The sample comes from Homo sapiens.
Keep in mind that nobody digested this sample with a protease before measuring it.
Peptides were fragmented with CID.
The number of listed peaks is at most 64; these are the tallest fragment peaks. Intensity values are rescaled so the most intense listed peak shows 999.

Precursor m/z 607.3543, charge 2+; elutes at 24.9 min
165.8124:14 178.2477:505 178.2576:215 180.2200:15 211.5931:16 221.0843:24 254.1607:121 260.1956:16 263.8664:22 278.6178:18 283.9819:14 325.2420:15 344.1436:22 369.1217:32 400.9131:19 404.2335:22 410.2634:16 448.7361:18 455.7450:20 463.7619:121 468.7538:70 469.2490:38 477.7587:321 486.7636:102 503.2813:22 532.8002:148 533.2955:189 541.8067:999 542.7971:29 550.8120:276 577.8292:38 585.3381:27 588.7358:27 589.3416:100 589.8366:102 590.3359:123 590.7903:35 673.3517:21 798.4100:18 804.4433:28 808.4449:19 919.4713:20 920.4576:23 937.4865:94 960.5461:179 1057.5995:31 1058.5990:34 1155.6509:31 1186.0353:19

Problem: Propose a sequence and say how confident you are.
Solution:
  RPRLTSNEKL, 0.99

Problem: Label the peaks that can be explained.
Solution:
b9++: 541.8067
b8++: 477.7587
b9-NH3++: 533.2955
y8: 960.5461
b9-H2O++: 532.8002
b2: 254.1607
b8-NH3: 937.4865
b8-H2O++: 468.7538
b8-NH3++: 469.2490
y9 isotope: 1058.5990
y9: 1057.5995
y7: 804.4433
b7-H2O++: 404.2335
y4: 503.2813
y6-H2O: 673.3517
b7-NH3: 808.4449
b3: 410.2634
y2: 260.1956

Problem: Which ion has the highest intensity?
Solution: For m/z 541.8067, the assignment is b9++: the first 9 residues (RPRLTSNEK), charge 2+.

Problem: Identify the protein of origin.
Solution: Trafficking protein particle complex subunit 4 (TRAPPC4, Q9Y296), residues 100 to 109.